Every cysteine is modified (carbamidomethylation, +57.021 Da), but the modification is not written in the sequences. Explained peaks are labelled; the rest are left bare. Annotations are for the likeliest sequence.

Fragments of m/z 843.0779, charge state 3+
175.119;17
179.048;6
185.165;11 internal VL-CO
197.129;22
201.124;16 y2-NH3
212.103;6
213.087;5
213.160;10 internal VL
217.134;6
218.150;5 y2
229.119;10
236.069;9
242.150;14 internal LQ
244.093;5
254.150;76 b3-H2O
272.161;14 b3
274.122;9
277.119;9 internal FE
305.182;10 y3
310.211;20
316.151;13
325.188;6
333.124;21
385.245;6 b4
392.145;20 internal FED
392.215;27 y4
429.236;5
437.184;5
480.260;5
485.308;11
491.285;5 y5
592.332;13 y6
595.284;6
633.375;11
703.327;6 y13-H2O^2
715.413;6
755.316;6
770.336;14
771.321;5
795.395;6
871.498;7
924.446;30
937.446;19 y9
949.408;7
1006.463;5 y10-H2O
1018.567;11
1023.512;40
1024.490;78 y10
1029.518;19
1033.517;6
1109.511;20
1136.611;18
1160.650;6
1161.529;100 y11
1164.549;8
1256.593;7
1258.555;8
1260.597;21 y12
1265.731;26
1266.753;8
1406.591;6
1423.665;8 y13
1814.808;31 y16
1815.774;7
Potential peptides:
  ATVLQTVFEDYVHSSEETVSSAK - confident
Calculated mass: 2526.2126 Da
Precursor mass error: -0.3 ppm
Intensity explained: 52%

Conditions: Species sampled: Ovis aries. The sample: material: primary lymphatic muscle cells (cultured); medium: DMEM high glucose with 10% fetal bovine serum; pooling: cells pooled from three sheep by leg of origin. The protein sample was treated with trypsin for digestion. These spectra were measured on Q Exactive.